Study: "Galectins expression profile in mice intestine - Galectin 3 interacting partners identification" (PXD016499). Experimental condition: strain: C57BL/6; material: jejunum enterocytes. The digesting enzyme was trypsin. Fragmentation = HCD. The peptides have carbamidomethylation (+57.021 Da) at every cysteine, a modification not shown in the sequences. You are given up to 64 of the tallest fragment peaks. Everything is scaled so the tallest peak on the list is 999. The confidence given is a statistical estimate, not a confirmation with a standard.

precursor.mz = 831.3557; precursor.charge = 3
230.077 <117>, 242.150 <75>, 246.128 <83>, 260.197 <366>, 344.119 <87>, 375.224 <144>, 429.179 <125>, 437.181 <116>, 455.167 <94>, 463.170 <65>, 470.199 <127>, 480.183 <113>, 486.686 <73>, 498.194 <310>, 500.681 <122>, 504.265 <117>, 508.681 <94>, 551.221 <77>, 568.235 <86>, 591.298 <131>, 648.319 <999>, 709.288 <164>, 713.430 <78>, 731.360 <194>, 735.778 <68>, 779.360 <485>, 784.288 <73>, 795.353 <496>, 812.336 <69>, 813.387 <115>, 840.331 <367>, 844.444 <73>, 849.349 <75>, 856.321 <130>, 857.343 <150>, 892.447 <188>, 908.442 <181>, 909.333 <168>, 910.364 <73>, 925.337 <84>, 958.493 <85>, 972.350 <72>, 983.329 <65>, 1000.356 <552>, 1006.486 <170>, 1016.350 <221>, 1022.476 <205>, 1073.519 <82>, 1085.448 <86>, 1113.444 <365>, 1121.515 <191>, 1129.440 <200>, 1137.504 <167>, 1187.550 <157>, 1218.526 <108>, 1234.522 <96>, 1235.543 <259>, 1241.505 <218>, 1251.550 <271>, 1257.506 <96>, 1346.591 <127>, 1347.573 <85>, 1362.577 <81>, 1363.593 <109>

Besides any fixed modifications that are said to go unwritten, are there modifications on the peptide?
Yes, the following: oxidation on M16.

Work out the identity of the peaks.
[(260.197, "y2"), (375.224, "y3"), (504.265, "y4"), (591.298, "y5"), (648.319, "y6"), (795.353, "y7"), (908.442, "y8"), (1022.476, "y9"), (1137.504, "y10"), (1251.550, "y11"), (498.194, "b5"), (709.288, "b7"), (840.331, "b8"), (1000.356, "b9"), (500.681, "b9^2+"), (1113.444, "b10"), (1241.505, "b11"), (849.349, "b15^2+"), (731.360, "y7-CH4SO"), (844.444, "y8-CH4SO"), (1187.550, "y11-CH4SO"), (1234.522, "y11-NH3"), (1362.577, "y12-NH3"), (480.183, "b5-H2O"), (983.329, "b9-NH3"), (470.199, "a5"), (812.336, "a8"), (1085.448, "a10"), (230.077, "int(ND)"), (242.150, "int(LQ)"), (344.119, "int(NDN)")]

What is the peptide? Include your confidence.
DGTSHPNMCLQNDNLM[Oxidation]GSEDLK
Match probability: 95%
Also possible: n/a

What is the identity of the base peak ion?
The peak at m/z 648.319 is assigned to y6, which represents the last 6 residues (GSEDLK), charge 1+.

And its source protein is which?
Pyrethroid hydrolase Ces2e (Ces2e, Q8BK48), residues 87 to 108.

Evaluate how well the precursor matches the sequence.
With a calculated m/z of 831.3544, the error comes to +1.6 ppm.